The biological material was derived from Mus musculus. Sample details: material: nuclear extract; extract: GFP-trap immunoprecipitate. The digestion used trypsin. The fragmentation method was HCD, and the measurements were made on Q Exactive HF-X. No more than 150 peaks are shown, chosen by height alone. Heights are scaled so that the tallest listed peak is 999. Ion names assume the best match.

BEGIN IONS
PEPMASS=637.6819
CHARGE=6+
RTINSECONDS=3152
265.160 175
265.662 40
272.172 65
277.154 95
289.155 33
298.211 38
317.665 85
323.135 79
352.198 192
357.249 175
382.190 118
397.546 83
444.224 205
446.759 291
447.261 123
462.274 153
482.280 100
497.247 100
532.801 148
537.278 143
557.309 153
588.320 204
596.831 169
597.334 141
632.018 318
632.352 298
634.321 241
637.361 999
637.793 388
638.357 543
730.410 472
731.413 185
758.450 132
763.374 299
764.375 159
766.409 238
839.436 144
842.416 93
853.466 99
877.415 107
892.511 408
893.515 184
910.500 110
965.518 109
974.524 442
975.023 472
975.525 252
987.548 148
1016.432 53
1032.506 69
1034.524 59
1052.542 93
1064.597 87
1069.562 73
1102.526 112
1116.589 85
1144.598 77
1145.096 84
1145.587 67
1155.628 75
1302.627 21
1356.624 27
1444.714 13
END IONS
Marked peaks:
m/z 892.511: y8
m/z 446.759: y8++
m/z 482.280: y9++ +A
m/z 1064.597: y10 +T
m/z 532.801: y10++
m/z 596.831: y11++ +Q
m/z 910.500: b17++
m/z 974.524: b18++ +Q
m/z 588.320: y11-NH3++
m/z 965.518: b18-H2O++
m/z 1144.598: b22-H2O++
m/z 447.261: y8++ M+1
m/z 597.334: y11++ M+1
m/z 893.515: y8 M+1
m/z 975.023: b18++ M+1
m/z 975.525: b18++ M+2
m/z 1145.096: b22-H2O++ M+1
Candidates, best first:
- LSAEAAHLPHLRPLPESQPSSSPLLQTAPGIKGHQR: about even, 60%
Precursor neutral mass: 3820.048 Da